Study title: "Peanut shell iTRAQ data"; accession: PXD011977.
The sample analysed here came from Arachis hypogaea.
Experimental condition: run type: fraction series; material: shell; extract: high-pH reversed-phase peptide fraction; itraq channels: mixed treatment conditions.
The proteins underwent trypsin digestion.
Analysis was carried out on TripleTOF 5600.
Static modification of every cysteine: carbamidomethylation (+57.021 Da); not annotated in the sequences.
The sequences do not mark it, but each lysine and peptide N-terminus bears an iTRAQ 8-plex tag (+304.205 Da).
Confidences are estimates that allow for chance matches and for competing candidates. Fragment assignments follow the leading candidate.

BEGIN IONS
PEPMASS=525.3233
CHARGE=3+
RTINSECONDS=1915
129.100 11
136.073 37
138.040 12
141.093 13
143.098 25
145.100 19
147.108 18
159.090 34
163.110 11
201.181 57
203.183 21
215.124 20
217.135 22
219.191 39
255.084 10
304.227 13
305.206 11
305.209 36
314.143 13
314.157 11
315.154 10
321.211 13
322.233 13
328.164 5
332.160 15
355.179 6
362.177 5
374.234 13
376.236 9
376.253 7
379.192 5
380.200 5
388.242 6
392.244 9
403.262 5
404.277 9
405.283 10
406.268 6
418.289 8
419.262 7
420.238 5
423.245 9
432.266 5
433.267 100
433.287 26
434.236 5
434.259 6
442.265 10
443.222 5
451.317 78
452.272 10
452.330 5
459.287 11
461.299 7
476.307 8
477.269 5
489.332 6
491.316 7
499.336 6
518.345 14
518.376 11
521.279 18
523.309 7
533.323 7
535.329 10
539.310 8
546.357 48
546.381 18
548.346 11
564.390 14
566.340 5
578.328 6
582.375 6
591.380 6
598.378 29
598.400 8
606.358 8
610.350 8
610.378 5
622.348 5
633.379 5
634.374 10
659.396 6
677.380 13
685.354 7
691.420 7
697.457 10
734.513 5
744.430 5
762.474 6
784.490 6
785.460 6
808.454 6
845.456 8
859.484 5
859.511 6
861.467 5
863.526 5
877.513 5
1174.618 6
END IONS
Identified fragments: y1 at 451.317, y2 at 598.378, y3 at 697.457, y4 at 784.490, b1 at 433.267, b2 at 546.357, b5 at 877.513, b5-H2O at 859.511, a1 at 405.283, internal PFS at 332.160
Best candidate: QIPFSVFK, 0.99
PTMs: only the fixed ones | Theoretical neutral mass: 1572.9489 Da | Precursor error: -0.5 ppm | Explained intensity: 24% | Bond coverage: 6 of 7 | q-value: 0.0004 | Observed mass: 1572.948 Da